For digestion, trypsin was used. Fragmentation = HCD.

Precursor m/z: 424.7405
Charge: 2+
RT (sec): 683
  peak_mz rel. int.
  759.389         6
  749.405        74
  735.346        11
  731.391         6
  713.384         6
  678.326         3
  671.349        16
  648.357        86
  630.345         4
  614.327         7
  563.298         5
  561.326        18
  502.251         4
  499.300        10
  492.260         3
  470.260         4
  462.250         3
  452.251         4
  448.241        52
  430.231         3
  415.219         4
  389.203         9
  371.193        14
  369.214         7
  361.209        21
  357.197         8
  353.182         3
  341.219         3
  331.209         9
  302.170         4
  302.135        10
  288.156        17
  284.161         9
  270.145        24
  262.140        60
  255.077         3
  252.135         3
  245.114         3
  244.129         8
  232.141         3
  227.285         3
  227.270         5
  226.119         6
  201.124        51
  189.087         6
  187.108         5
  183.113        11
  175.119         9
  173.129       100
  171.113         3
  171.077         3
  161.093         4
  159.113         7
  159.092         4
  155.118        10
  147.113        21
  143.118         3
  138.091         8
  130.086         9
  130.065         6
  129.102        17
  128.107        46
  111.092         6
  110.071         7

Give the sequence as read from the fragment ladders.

For the precursor at m/z 424.7405 in charge state 2+, the neutral mass is 847.466 Da.

Beginning at water plus a proton (19.018), read the y ions from the C-terminus:
y1 147.113: +128.095 = K
y2 262.140: +115.027 = D
y3 361.209: +99.069 = V
y4 448.241: +87.032 = S
y5 561.326: +113.085 = L/I
y6 648.357: +87.031 = S
y7 749.405: +101.048 = T
From the last y ion to the whole peptide (MH+): 99.07 = V

Series: b; read from: N-terminus; start: a proton (1.007):
b2 201.124: +200.117 = a gap, perhaps L/I + S, or T + V
b3 288.156: +87.032 = S

Sequence matched: VTSLSVDK (theoretical mass 847.465 Da). The mass differences alone cannot distinguish L from I.

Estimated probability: 99%
Fragment ions:
173.13	a2
648.36	y6
749.41	y7
262.14	y2
448.24	y4
201.12	b2
270.15	b3-H2O
361.21	y3
147.11	y1
561.33	y5
288.16	b3
129.10	y1-H2O
183.11	b2-H2O
302.14	int. SVD
130.09	y1-NH3
389.20	int. TSLS
284.16	int. TSL-H2O
244.13	y2-H2O
159.11	int. SV-CO
189.09	int. TS
731.39	y7-H2O
187.11	int. SV
630.35	y6-H2O
415.22	int. LSVD
302.17	int. TSL
161.09	int. TS-CO
470.26	b5-H2O
245.11	y2-NH3
171.08	int. TS-H2O
430.23	y4-H2O